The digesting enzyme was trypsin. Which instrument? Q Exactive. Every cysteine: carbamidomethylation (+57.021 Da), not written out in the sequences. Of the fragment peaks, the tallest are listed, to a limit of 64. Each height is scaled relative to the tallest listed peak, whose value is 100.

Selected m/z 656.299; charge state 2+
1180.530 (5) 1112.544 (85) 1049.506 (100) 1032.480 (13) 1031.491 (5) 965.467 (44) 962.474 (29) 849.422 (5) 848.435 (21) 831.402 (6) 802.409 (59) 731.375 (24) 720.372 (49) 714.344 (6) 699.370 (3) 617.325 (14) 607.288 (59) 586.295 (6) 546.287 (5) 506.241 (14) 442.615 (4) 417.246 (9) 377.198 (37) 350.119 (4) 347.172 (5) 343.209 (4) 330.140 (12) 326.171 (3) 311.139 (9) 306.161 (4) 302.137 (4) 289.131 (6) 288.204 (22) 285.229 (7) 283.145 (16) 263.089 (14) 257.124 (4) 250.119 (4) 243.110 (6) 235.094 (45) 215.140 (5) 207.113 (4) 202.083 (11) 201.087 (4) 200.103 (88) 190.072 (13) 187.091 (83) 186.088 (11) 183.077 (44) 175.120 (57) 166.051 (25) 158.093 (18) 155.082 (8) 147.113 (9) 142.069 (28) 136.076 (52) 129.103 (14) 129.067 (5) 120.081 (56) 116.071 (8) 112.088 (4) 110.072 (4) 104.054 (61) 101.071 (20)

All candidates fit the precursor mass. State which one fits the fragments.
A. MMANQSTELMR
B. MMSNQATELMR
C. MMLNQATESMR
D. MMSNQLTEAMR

The peptide is MMSNQLTEAMR (D). Tally of matched b and y ions: 5 for A, 9 for B, 5 for C and 11 for D.

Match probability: 0.99
Ion assignments:
175.120,y(1)
306.161,y(2)
377.198,y(3)
506.241,y(4)
607.288,y(5)
720.372,y(6)
848.435,y(7)
962.474,y(8)
1049.506,y(9)
263.089,b(2)
350.119,b(3)
158.093,y(1)-NH3
289.131,y(2)-NH3
831.402,y(7)-NH3
1031.491,y(9)-H2O
1032.480,y(9)-NH3
235.094,a(2)
302.137,TEA internal
330.140,SNQ internal
101.071,imm(Q)
104.054,imm(M)
112.088,imm(R-NH3)